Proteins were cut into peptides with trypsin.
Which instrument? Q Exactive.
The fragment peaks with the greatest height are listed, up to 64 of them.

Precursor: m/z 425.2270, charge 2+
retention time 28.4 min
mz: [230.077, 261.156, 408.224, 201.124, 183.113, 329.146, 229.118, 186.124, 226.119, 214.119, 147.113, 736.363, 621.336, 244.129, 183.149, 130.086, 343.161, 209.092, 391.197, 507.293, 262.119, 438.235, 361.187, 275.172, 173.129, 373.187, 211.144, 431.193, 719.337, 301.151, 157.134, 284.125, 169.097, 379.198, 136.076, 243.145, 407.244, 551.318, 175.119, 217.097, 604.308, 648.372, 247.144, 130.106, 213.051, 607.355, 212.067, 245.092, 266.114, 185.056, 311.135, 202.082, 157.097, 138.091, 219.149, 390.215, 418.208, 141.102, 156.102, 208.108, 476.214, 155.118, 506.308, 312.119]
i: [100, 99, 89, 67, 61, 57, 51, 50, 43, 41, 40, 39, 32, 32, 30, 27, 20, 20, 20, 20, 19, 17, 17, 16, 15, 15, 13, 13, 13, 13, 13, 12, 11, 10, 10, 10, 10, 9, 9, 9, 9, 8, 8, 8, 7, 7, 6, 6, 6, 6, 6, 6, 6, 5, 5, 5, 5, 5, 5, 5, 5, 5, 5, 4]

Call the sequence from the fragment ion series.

The precursor at m/z 425.2270 with charge 2+ has a neutral mass of 848.439 Da.

y series from the C-terminal end, starting value H2O + H+ (19.018):
y1 147.113: +128.095 = K
y2 261.156: +114.043 = N
y3 408.224: +147.068 = F
y4 507.293: +99.069 = V
y5 621.336: +114.043 = N
y6 736.363: +115.027 = D
From the last y ion to the whole peptide (MH+): 113.08 = L/I

b series, read from the N-terminus, starting from a proton (1.007):
b2 229.118: +228.111 = a gap that fits D + L/I, or E + V, or M + P (order open)
b3 343.161: +114.043 = N

Calculated mass 848.439 Da; matched peptide LDNVFNK. Note that the steps do not separate L from I.

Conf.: 99%
Peak labels:
230.077,internal DN
261.156,y2+
408.224,y3+
201.124,a2+
329.146,internal DNV
229.118,b2+
186.124,internal NV-CO
214.119,internal NV
147.113,y1+
736.363,y6+
621.336,y5+
244.129,y2-NH3+
130.086,y1-NH3+
343.161,b3+
391.197,y3-NH3+
507.293,y4+
262.119,internal FN
361.187,internal NVF
719.337,y6-NH3+
243.145,y2-H2O+
604.308,y5-NH3+
247.144,internal VF
202.082,internal DN-CO
219.149,internal VF-CO
390.215,y3-H2O+
476.214,internal DNVF